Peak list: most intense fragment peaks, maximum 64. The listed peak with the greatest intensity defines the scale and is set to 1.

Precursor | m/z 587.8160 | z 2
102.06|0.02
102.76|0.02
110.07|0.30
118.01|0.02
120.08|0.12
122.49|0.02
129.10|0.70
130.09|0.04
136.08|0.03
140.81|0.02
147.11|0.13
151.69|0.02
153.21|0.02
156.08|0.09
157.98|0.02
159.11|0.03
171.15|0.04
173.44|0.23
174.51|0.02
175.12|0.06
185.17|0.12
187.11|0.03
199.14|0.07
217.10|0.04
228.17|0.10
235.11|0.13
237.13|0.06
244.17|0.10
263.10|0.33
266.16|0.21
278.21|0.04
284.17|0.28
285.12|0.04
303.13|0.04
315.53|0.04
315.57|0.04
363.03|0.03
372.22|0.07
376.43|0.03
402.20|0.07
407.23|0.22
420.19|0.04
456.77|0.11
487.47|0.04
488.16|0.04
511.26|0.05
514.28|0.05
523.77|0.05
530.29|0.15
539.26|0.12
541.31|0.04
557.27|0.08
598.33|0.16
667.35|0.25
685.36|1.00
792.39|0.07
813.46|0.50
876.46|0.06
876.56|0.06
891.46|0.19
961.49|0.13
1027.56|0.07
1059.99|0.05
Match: FDVKSGSAVHK - firm, 99%
Modified residues: none; Formula: C52H83N15O16; Precursor mass error: +2.7 ppm; Explained intensity: 70%; Bond coverage: 9 of 10; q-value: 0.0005; From protein: U3 small nucleolar RNA-associated protein 4 homolog (UTP4, Q969X6); Order taken from the database: S7-A8
Interpreted peaks: 147.11 y1 | 284.17 y2 | 541.31 y5 | 598.33 y6 | 685.36 y7 | 813.46 y8 | 407.23 y8^2+ | 456.77 y9^2+ | 1027.56 y10 | 514.28 y10^2+ | 263.10 b2 | 792.39 b8 | 891.46 b9 | 129.10 y1-H2O | 130.09 y1-NH3 | 266.16 y2-H2O | 667.35 y7-H2O | 235.11 a2 | 228.17 VK internal | 237.13 VH internal | 303.13 SGSA internal | 372.22 VKSG internal | 110.07 immonium H | 120.08 immonium F

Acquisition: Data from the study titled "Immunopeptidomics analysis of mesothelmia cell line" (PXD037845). Derived from Homo sapiens. No enzymatic digestion preceded the measurement of these peptides. Data were collected on Orbitrap Fusion.